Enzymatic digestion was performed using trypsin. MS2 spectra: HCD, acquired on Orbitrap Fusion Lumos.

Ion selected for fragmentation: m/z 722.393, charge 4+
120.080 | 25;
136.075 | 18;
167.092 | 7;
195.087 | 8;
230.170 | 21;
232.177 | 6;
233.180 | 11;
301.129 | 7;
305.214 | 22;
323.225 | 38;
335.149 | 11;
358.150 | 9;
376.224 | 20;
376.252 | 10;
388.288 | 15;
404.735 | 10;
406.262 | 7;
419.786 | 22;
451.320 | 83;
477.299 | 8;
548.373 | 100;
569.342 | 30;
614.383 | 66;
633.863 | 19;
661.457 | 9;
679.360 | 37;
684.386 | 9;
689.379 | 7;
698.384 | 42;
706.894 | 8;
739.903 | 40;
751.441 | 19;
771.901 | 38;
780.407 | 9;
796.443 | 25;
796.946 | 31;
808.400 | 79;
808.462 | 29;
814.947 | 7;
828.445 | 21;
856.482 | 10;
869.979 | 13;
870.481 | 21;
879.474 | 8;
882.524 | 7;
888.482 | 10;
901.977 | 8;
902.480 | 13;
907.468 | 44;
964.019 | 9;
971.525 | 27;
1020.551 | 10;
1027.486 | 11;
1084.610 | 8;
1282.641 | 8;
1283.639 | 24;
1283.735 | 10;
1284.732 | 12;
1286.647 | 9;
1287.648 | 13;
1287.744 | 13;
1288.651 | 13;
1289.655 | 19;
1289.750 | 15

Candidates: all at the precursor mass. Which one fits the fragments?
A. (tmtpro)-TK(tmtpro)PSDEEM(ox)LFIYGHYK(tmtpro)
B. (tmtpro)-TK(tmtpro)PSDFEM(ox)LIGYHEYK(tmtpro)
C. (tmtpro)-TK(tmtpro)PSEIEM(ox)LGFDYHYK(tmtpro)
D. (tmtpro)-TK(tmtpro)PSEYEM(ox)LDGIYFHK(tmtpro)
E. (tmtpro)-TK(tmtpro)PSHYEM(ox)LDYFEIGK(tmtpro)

Pick A, (tmtpro)-TK(tmtpro)PSDEEM(ox)LFIYGHYK(tmtpro). Series b and y, matched ions: 16 for A, 6 for B, 6 for C, 3 for D and 4 for E.

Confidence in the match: high, 99%
Explained peaks: 120.080 [imm F]; 136.075 [imm Y]; 305.214 [intact tag]; 358.150 [int YGH]; 376.224 [y3 2+]; 404.735 [y4 2+]; 406.262 [b1]; 419.786 [b2 2+]; 451.320 [y1]; 569.342 [b5 2+]; 614.383 [y2]; 633.863 [b6 2+]; 689.379 [b7-H2O 2+]; 698.384 [b7 2+]; 751.441 [y3]; 771.901 [b8 2+]; 808.462 [y4]; 828.445 [b9 2+]; 901.977 [b10 2+]; 902.480 [b10 2+ isotope]; 971.525 [y5]; 1084.610 [y6]